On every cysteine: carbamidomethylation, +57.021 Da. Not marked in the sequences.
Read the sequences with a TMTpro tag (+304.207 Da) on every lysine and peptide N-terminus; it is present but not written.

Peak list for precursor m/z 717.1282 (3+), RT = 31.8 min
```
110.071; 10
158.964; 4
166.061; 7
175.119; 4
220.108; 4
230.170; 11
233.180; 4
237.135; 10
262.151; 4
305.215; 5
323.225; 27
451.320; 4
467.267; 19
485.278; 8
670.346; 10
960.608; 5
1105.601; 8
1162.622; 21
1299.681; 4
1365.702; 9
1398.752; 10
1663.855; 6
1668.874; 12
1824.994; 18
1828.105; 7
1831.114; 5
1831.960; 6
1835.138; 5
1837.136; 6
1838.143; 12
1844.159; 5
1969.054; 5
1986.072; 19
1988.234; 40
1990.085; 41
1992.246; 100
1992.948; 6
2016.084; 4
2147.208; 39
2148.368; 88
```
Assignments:
451.320 y1 +K
305.215 intact tag
Putative IDs:
1. KKVETEAK, probability 60%
Precursor neutral mass: 2148.363 Da

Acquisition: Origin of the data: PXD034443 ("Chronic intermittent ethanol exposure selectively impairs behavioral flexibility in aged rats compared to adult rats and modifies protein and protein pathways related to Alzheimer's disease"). Source species: Rattus norvegicus. Sample details: material: hippocampus; time: young adult (8 weeks old at start); tmt mix: ethanol gavage and water gavage rats; fraction: 14. Proteolytic enzyme: trypsin. Spectra were acquired on Q Exactive HF.